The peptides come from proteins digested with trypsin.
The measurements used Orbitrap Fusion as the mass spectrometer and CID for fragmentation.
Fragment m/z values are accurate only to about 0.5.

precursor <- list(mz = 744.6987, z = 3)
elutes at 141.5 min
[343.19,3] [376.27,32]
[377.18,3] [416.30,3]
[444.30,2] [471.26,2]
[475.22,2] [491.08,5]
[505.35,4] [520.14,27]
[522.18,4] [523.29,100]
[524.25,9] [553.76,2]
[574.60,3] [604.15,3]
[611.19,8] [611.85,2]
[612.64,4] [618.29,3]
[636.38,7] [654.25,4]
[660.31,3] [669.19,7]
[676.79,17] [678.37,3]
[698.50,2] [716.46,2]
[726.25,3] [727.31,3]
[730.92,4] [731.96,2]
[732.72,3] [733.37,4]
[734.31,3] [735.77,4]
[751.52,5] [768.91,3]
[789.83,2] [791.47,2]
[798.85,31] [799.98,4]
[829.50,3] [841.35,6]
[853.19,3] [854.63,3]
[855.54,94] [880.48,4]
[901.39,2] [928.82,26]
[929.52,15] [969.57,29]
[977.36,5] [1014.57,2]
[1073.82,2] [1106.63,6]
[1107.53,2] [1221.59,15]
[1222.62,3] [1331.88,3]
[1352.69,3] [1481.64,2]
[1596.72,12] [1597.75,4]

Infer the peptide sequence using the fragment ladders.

Charge 3+ and m/z 744.6987 put the neutral mass of the precursor at 2231.074 Da.

Start at 19.018 (water plus a proton) and follow the y series from the C-terminus:
y1 376.27: +357.25 = K(+229.16)
y2 523.29: +147.02 = F
y3 636.38: +113.09 = L/I
y4 751.52: +115.14 = D
y5 880.48: +128.96 = E
The last y ion falls 1351.60 short of MH+, which corresponds to a gap, not read here

The b series is read from the N-terminus and starts from a proton (1.007):
b1 343.19: +342.18 = L/I with the terminal +229.16
b2 471.26: +128.07 = Q
b3 618.29: +147.03 = F
b4 733.37: +115.08 = D
b6 977.36: +243.99 = perhaps D + E, or F + P, or L/I + M, or M(+15.99) + P (order unknown)
b7 1106.63: +129.27 = E
b8 1221.59: +114.96 = D
b9 1352.69: +131.10 = M
b10 1481.64: +128.95 = E

These singly charged ions give only part of the sequence: (+229.16)-LQFD<243.99>EDMEDLFK(+229.16). I and L are not distinguished.

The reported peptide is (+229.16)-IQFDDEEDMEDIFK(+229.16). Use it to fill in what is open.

243.99 = DE (calculated 244.070)
Total: 2231.071 Da calculated, 2231.074 Da from the precursor.

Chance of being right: 0.99
Peaks accounted for: y2 at 523.29, b12 2+ at 855.54, y1 at 376.27, b11 2+ at 798.85, b13 2+ at 928.82, b9 2+ at 676.79, b8 at 1221.59, b11 or y11-H2O at 1596.72, y2 isotope at 524.25, y3 at 636.38, b7 at 1106.63, b6 at 977.36, y4 at 751.52, b4 at 733.37, y5 at 880.48, y2-H2O at 505.35, y1 isotope at 377.18, b9 at 1352.69, b1 at 343.19, b3 at 618.29, b8 isotope at 1222.62, b2 at 471.26, b11-H2O 2+ at 789.83, b4-NH3 at 716.46, b7 2+ at 553.76, b7 isotope at 1107.53, b10 at 1481.64